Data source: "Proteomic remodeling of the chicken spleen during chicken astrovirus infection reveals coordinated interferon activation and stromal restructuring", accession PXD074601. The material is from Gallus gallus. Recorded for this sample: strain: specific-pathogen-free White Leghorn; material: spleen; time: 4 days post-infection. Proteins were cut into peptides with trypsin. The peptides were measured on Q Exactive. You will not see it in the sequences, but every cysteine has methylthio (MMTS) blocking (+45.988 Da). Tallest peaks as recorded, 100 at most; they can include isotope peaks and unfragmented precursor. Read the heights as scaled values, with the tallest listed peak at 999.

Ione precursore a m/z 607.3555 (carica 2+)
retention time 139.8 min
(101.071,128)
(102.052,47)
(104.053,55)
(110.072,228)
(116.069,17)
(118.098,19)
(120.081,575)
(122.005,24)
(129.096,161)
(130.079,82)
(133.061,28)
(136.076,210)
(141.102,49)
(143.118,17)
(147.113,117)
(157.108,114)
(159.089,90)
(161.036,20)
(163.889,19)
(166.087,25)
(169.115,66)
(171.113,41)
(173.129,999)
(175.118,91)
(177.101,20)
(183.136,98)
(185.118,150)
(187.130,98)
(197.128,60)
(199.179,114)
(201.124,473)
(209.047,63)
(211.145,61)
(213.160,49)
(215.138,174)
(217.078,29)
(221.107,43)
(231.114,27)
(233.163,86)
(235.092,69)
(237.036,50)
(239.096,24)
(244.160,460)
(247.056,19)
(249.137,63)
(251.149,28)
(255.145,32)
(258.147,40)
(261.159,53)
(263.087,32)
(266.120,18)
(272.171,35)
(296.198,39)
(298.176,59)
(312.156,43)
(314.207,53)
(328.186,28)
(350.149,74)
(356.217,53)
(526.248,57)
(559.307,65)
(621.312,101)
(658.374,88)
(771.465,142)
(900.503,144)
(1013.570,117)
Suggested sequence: SILELVDSIPK
Est. probability: 99%
PTMs: none | Elemental formula: C55H96N12O18 | Precursor error: -0.1 ppm | Explained intensity: 33% | Bonds covered: 6 of 10 | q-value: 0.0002 | Residues whose order the peaks leave open: S1-I2, D7-P10
Fragment assignments: 147.113 = y1 | 173.129 = a2 | 201.124 = b2 | 296.198 = b3-H2O | 298.176 = internal SIP | 314.207 = b3 | 328.186 = internal LVD | 356.217 = internal ILE | 559.307 = y5 | 658.374 = y6 | 771.465 = y7 | 900.503 = y8